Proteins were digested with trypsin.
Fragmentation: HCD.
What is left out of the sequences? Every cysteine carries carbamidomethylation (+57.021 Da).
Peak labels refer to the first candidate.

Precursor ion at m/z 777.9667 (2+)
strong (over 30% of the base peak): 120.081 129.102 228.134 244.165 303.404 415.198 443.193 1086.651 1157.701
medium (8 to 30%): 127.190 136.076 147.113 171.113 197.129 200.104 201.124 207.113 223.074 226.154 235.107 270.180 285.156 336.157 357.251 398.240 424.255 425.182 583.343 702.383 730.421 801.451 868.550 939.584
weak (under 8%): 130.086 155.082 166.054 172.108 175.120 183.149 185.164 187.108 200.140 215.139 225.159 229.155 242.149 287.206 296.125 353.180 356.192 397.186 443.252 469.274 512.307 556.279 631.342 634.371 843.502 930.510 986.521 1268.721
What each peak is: 120.081 = F immonium; 129.102 = y1-18; 130.086 = y1-17; 147.113 = y1; 171.113 = b2; 226.154 = y2-18; 244.165 = y2; 270.180 = b3; 285.156 = GVQ internal; 356.192 = GVQA internal; 357.251 = y3; 398.240 = b4; 469.274 = b5; 634.371 = y12-18^2; 868.550 = y8; 939.584 = y9; 986.521 = b10; 1086.651 = y10; 1157.701 = y11; 1268.721 = y12-17
Sequence: LGVQAFADALLVIPK
Posterior probability: 99%
Modifications: none; Elemental formula: C74H123N17O19; Mass error: +0.5 ppm; Share of listed intensity explained: 46%; Cleavages seen: 10 of 14; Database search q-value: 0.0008; Neutral mass: 1553.919 Da